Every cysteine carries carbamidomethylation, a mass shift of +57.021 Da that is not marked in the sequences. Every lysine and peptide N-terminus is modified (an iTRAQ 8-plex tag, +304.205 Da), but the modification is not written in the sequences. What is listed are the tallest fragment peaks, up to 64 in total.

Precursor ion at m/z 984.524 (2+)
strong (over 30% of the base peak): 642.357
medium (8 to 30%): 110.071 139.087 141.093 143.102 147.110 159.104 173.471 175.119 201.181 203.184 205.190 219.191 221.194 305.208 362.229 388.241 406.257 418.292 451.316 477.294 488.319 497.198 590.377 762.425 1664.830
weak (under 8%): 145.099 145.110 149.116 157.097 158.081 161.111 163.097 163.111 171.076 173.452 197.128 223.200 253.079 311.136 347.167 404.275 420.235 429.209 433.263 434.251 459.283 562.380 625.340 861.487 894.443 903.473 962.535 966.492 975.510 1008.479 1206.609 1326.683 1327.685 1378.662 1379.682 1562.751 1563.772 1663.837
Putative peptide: TAIGDVVNHDPVVGDR (99%)
Elemental formula: C77[13C]7H138N25[15N]O28
Theoretical neutral mass: 1967.0379 Da
Matched intensity: 45%
Backbone bonds with an ion: 10 of 15
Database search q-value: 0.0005
Precursor neutral mass: 1967.033 Da
Cleavage: one end was not made by the enzyme
Residues whose order the peaks leave open: G4-D5, H9-D10, P11-V13, G14-D15
Identified fragments: 175.119 (y1), 347.167 (y3), 642.357 (y6), 894.443 (y8), 1008.479 (y9), 1206.609 (y11), 1378.662 (y13), 406.257 (b1), 477.294 (b2), 590.377 (b3), 762.425 (b5), 861.487 (b6), 1326.683 (b10), 429.209 (y4-NH3), 459.283 (b2-H2O), 562.380 (a3), 975.510 (parent-H2O(2+)), 157.097 (internal VG), 197.128 (internal PV), 110.071 (immonium H), 305.208 (tag ion), 1327.685 (b10 M+1)

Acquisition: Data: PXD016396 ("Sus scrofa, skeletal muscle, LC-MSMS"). Sample organism: Sus scrofa domesticus. Experimental condition: run type: fraction series; strain: Duroc x Landrace x Large White crossbred; material: longissimus dorsi skeletal muscle; multiplexed diets: control (1.31% lysine), lysine deficiency (0.83% lysine), lysine rescue, pooled reference; fraction: 10. Proteolytic enzyme: trypsin. The instrument was Orbitrap Fusion, and the fragmentation method was HCD.